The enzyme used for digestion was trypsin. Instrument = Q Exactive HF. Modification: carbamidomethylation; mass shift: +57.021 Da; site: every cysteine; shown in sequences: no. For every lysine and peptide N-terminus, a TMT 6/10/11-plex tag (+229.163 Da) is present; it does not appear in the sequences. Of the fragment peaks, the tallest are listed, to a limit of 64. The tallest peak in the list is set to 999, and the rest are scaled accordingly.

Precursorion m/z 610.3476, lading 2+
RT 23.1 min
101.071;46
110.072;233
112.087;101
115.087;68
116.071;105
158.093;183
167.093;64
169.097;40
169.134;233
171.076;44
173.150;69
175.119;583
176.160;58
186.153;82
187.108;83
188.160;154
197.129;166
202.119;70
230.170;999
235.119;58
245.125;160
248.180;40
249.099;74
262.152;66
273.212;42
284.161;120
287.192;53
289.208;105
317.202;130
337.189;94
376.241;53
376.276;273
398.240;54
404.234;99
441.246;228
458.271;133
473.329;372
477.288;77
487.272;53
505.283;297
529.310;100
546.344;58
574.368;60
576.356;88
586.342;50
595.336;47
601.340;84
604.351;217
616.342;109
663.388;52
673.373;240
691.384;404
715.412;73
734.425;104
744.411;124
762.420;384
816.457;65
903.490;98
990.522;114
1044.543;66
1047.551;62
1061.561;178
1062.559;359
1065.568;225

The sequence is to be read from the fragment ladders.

The precursor ion at m/z 610.3476 carries charge 2+, so its neutral mass is 1218.681 Da.

y ladder, starting at 19.018 for water plus a proton, read from the C-terminus:
y1 175.119: +156.101 = R
y2 262.152: +87.033 = S
y4 458.271: +196.119 = a gap that may be P + V (this step gives no order)
y5 529.310: +71.039 = A
y6 616.342: +87.032 = S
y7 715.412: +99.070 = V
y8 816.457: +101.045 = T
y9 903.490: +87.033 = S
Remainder from the last y ion to MH+: 316.20 = S with the terminal +229.16

b ladder as read from the N-terminus, with a proton (1.007) as the base:
b1 317.202: +316.195 = S with the terminal +229.16
b2 404.234: +87.032 = S
b3 505.283: +101.049 = T
b4 604.351: +99.068 = V
b5 691.384: +87.033 = S
b6 762.420: +71.036 = A

Together the steps give SSTVSA[gap 196.119]SR, with each open stretch written as its mass.

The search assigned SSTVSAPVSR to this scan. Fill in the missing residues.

196.119 = PV (calculated 196.121)
The peptide's calculated mass is 1218.677 Da.

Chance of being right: 0.99
Identified fragments: 175.119 y1 +R; 262.152 y2 +S; 458.271 y4 +PV; 529.310 y5 +A; 616.342 y6 +S; 715.412 y7 +V; 816.457 y8 +T; 903.490 y9 +S; 317.202 b1 +S; 404.234 b2 +S; 505.283 b3 +T; 604.351 b4 +V; 691.384 b5 +S; 762.420 b6 +A; 158.093 y1-NH3; 245.125 y2-NH3; 441.246 y4-NH3; 487.272 b3-H2O; 586.342 b4-H2O; 673.373 b5-H2O; 744.411 b6-H2O; 289.208 a1; 376.241 a2; 477.288 a3; 576.356 a4; 663.388 a5; 734.425 a6; 601.340 precursor-H2O++; 169.097 internal AP; 169.134 internal PV-CO; 187.108 internal VS; 197.129 internal PV; 284.161 internal PVS; 112.087 imm. R-NH3; 230.170 tag ion